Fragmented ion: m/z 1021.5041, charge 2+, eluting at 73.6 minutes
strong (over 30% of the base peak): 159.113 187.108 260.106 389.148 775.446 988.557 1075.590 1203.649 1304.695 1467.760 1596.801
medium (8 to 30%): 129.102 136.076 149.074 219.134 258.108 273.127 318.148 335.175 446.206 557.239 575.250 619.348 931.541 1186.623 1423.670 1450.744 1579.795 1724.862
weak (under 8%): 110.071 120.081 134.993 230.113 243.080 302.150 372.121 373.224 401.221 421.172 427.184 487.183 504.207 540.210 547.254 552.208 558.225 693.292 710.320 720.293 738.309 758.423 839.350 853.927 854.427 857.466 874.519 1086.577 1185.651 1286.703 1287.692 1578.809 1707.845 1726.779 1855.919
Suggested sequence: SVMQEYTQSGGVRPFGVSL (almost certain)
Modified residues: none
Monoisotopic mass: 2040.9939 Da
Precursor mass error: -0.1 ppm
Backbone bonds with an ion: 13 of 18
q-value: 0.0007
Organism: Homo sapiens
Residues whose order the peaks leave open: S1-V2, P14-V17, S18-L19
Peak labels: Imm-F 120.081; Imm-Y 136.076; a(2) 159.113; b(2) 187.108; y(2) 219.134; int TQ 230.113; int QE 258.108; int MQ 260.106; int PFG 302.150; b(3) 318.148; int MQE 389.148; int PFGV 401.221; int QEY 421.172; b(4) 446.206; a(5) 547.254; int MQEY 552.208; b(5)-H2O 557.239; b(5)-NH3 558.225; b(5) 575.250; y(6) 619.348; a(6) 710.320; b(6) 738.309; y(7)-NH3 758.423; y(7) 775.446; y(16)-H2O^2+ 853.927; y(16)-NH3^2+ 854.427; y(8) 874.519; y(9) 931.541; y(10) 988.557; y(11) 1075.590; y(12)-NH3 1186.623; y(12) 1203.649; y(13) 1304.695; b(13) 1423.670; y(14)-NH3 1450.744; y(14) 1467.760; y(15) 1596.801; y(16)-NH3 1707.845; y(16) 1724.862

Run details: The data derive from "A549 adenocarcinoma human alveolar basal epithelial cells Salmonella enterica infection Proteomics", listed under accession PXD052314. The study's record names Escherichia coli and Homo sapiens. Conditions of this sample: strain: A549; material: cells. A protease was not used on the sample before the peptides were measured. Instrument: Orbitrap Exploris 480; fragmentation: HCD.